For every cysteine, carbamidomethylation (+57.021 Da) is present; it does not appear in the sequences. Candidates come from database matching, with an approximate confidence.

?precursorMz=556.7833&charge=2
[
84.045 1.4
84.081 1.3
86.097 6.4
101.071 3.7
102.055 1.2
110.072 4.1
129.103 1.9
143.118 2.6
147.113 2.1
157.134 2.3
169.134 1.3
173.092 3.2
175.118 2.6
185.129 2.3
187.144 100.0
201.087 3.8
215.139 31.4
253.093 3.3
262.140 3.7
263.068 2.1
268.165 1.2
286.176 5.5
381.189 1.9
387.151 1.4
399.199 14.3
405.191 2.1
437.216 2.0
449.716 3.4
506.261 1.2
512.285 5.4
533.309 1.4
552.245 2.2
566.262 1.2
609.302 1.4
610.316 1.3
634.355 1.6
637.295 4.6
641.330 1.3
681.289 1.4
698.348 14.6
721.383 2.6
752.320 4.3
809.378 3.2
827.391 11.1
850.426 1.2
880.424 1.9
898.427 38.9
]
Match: TLAEGEIHDK
Reliability: 0.99
PTMs: none | Calculated monoisotopic mass: 1111.5510 Da | Intensity explained: 89% | Bonds covered: 9 of 9 | Protein: 2,3,4,5-tetrahydropyridine-2-carboxylate N-succinyltransferase (dapD, Q0RCS7) | Protein's organism: Frankia alni | Residues whose order the peaks leave open: none
Assignments: y1 = 147.113; y2 = 262.140; y3 = 399.199; y4 = 512.285; y5 = 641.330; y6 = 698.348; y7 = 827.391; y8 = 898.427; y8^2 = 449.716; y9^2 = 506.261; b2 = 215.139; b3 = 286.176; y1-H2O = 129.103; y3-H2O = 381.189; y7-H2O = 809.378; y7-H2O^2 = 405.191; y8-H2O = 880.424; b3-H2O = 268.165; a2 = 187.144; int(LA-CO) = 157.134; int(AE-CO) = 173.092; int(LA) = 185.129; int(AE) = 201.087; int(HD) = 253.093; int(AEGE) = 387.151; int(GEIH) = 437.216; imm(E-H2O) = 84.045; imm(K-NH3) = 84.081; imm(L/I) = 86.097; imm(E) = 102.055; imm(H) = 110.072

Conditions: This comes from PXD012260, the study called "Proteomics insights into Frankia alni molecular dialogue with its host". The origin of the sample is Frankia alni ACN14a. Recorded for this sample: strain: ACN14a. Enzyme used for proteolysis: trypsin. Spectra were acquired on Q Exactive.